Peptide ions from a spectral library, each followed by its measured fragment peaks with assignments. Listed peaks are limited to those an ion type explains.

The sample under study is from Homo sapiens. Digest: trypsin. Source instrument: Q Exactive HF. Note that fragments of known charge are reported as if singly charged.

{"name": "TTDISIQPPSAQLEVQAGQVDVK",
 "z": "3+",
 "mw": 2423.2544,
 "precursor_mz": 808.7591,
 "mz_values": [147.113, 173.128, 175.106, 183.112, 185.092, 186.087, 187.107, 195.112, 200.103, 201.123, 203.102, 215.102, 215.138, 228.133, 228.170, 229.119, 243.133, 246.181, 257.124, 282.144, 298.138, 300.117, 311.170, 316.151, 318.129, 329.180, 353.181, 356.191, 361.206, 384.187, 400.182, 403.220, 431.213, 460.273, 481.240, 500.234, 518.244, 588.333, 594.319, 613.318, 645.356, 716.389, 741.380, 759.380, 824.928, 826.437, 827.426, 833.440, 844.449, 943.522, 1040.505, 1072.564, 1185.635, 1568.846],
 "intensity_values": [47, 13, 8, 12, 34, 24, 14, 15, 15, 46, 21, 8, 13, 24, 11, 10, 11, 65, 25, 22, 17, 67, 10, 14, 100, 15, 27, 16, 30, 34, 15, 28, 17, 24, 79, 55, 18, 11, 45, 23, 68, 80, 8, 9, 8, 12, 53, 79, 45, 62, 7, 49, 26, 8],
 "annotation": ["y(1)", "internal IS-CO", "a(2)", "internal IS-H2O", "b(2)-H2O", "internal GQ", "internal VD-CO", "internal PP", "internal AQ", "internal IS", "b(2)", "internal VD", "internal LE-CO", "internal VQ", "y(2)-H2O", "internal DI", "internal LE", "y(2)", "internal QAG", "internal PPS", "internal DIS-H2O", "b(3)-H2O", "internal SIQ-H2O", "internal DIS", "b(3)", "internal SIQ", "internal PPSA", "internal VQAG", "y(3)", "internal PSAQ", "internal GQVD", "a(4)", "b(4)", "y(4)", "internal PPSAQ", "b(5)-H2O", "b(5)", "y(5)", "internal PPSAQL", "b(6)-H2O", "y(6)", "y(7)", "b(7)-H2O", "b(7)", "y(16)-NH3^2+", "y(8)-H2O", "y(8)-NH3", "y(16)^2+", "y(8)", "y(9)", "b(10)", "y(10)", "y(11)", "y(15)"]}
Confidence in the match: high, 99%